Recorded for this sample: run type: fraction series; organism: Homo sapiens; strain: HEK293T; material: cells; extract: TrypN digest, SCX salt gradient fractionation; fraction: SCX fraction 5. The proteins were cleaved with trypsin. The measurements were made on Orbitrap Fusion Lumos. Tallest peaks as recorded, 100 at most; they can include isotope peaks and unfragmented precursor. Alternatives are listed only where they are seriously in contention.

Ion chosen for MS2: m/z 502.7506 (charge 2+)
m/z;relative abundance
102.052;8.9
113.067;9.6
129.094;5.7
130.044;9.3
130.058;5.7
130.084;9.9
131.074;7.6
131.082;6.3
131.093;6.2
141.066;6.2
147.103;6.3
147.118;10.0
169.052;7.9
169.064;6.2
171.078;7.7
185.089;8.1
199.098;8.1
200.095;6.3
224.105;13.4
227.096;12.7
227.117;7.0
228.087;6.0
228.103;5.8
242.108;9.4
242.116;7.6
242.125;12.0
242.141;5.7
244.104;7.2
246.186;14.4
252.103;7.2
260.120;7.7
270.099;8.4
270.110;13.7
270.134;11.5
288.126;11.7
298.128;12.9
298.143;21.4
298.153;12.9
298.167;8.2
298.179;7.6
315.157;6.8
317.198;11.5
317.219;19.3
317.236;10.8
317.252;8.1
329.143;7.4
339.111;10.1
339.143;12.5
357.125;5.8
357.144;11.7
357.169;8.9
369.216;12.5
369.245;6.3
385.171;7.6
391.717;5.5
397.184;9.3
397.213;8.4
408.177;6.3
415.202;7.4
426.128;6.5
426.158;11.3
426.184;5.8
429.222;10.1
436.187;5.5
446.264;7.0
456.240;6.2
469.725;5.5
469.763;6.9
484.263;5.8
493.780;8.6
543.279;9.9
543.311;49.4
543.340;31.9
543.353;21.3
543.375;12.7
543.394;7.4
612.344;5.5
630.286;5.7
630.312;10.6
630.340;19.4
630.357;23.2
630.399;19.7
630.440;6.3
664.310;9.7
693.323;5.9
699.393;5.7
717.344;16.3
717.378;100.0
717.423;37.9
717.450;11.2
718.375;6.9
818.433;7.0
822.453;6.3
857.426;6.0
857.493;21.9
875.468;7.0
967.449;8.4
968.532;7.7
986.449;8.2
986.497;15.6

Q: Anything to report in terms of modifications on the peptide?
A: Yes, the peptide has acetylation on the N-terminus.

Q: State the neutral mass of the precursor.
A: Neutral mass = 2 × (m/z − 1.00728) = 1003.487 Da.

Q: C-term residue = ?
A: K, lysine.

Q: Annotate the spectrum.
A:
147.118 → y1
246.186 → y2
317.219 → y3
446.264 → y4
543.311 → y5
630.340 → y6
717.378 → y7
818.433 → y8
875.468 → y9
288.126 → b3
130.084 → y1-17
429.222 → y4-17
612.344 → y6-18
699.393 → y7-18
857.426 → y9-18
169.064 → b2-18
270.110 → b3-18
357.144 → b4-18
102.052 → a1
260.120 → a3
298.143 → internal PEA
385.171 → internal SPEA
397.213 → internal PEAV
718.375 → y7 isotope

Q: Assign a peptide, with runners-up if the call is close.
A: {"(ac)-SGTSSPEAVK": "99%"}

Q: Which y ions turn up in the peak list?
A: y1, y2, y3, y4, y5, y6, y7, y8 and y9.

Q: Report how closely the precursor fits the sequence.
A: We calculate m/z 502.7484, so the error is +4.4 ppm.

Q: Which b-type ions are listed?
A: b3.

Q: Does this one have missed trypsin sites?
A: Zero missed sites.